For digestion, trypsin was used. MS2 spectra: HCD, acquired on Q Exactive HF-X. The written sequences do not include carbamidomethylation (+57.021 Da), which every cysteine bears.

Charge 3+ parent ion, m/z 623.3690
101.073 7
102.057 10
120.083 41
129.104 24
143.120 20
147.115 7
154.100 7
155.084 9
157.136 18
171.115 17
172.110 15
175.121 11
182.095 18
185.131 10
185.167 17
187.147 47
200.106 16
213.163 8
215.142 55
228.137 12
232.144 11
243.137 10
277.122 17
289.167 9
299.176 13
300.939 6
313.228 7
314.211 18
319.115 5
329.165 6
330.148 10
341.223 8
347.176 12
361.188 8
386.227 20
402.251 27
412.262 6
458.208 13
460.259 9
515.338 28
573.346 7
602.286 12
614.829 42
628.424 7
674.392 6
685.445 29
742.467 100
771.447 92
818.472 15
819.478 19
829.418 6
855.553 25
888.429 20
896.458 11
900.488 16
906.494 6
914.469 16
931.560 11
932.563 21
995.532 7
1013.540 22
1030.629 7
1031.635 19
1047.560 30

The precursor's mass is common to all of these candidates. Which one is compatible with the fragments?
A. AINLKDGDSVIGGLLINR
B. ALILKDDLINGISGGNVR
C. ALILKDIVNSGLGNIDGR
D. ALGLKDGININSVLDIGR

Answer A: AINLKDGDSVIGGLLINR. How many b and y ions does each candidate match? 13 for A, 2 for B, 4 for C and 5 for D.

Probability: 99%
Peak labels: 157.136 -> a2 | 175.121 -> y1 | 185.131 -> b2 | 228.137 -> int(IGG) | 289.167 -> y2 | 299.176 -> b3 | 341.223 -> int(INL) | 402.251 -> y3 | 412.262 -> b4 | 515.338 -> y4 | 628.424 -> y5 | 685.445 -> y6 | 742.467 -> y7 | 855.553 -> y8 | 896.458 -> b9-H2O | 914.469 -> b9 | 995.532 -> b10-H2O | 1013.540 -> b10
Probable second peptide in the scan: TLVISTILEQK, charge 2, m/z 622.89; its peaks: 147.115 -> y1 | 215.142 -> b2 | 314.211 -> b3 | 818.472 -> y7 | 931.560 -> y8 | 1030.629 -> y9